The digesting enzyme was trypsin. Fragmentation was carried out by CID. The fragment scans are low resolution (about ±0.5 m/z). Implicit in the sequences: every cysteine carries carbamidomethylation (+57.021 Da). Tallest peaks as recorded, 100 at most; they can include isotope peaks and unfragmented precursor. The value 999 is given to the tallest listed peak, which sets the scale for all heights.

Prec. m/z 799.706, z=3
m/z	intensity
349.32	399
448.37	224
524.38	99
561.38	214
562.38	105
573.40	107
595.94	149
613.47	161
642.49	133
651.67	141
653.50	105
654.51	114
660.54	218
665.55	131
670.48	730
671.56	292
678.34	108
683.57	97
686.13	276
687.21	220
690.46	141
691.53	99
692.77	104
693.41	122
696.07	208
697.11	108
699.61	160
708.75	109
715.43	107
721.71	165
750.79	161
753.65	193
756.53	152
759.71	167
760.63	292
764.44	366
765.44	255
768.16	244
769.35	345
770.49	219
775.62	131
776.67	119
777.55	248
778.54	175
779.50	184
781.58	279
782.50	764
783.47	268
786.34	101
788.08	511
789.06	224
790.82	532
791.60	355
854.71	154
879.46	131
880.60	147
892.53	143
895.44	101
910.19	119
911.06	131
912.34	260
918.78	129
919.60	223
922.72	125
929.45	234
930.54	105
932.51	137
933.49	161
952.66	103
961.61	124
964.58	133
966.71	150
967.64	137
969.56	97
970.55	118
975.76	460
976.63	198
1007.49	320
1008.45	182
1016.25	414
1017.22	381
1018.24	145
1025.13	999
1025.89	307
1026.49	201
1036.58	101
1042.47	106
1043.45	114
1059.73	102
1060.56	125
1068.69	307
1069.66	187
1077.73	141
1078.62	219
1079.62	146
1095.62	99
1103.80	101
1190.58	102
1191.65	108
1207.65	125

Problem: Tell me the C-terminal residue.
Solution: Arginine, R.

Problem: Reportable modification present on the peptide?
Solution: None to report.

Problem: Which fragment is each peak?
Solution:
b19^2	1025.13
b18^2	975.76
b19-18^2	1016.25
y3	349.32
y9	1007.49
b20^2	1068.69
y7	777.55
y4	448.37
y10 or y20^2	1078.62
b12^2 or b6-18	660.54
y5	561.38
b13^2	696.07
b14^2	753.65
y9 isotope	1008.45
b16^2	854.71
y8	892.53
y6	690.46
b8	879.46
y11	1207.65
y18^2	970.55
b6	678.34
y5 isotope	562.38
b11	1190.58

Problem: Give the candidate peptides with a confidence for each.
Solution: KIESGYNSPDVEADDSELVSSR [very strong, 99%]